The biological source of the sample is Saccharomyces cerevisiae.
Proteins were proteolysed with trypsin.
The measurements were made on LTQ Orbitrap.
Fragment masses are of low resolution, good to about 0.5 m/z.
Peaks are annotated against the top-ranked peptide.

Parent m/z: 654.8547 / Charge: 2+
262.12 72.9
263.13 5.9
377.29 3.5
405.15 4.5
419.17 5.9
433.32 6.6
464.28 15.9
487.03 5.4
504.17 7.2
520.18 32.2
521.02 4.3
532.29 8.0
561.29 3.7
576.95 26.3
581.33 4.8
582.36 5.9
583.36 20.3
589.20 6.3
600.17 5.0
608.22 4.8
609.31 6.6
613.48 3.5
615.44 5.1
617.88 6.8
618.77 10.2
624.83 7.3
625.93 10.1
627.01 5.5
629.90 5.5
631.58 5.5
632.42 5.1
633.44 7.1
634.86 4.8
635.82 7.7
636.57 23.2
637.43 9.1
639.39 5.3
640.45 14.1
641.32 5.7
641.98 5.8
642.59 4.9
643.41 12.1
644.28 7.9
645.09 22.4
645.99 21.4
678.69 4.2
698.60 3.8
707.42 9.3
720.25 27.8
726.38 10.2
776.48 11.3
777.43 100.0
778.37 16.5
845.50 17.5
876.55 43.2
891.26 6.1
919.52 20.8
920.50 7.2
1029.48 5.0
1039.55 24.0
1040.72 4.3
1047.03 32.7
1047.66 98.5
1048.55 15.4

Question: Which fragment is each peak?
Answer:
y5 583.36
y7 +GH 777.43
y8 +V 876.55
y9 +Y 1039.55
y9^2+ 520.18
y10^2+ +I 576.95
b4 433.32
b5 +V 532.29
b7 +GH 726.38
y7 M+1 778.37
y9 M+1 1040.72

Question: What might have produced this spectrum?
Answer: GVIYVGHLSDSR(+6)
P(correct): 99%
Lower-ranked matches: none in contention

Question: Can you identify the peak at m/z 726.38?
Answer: Peak m/z 726.38 -> b7: the first 7 residues (GVIYVGH), charge 1+.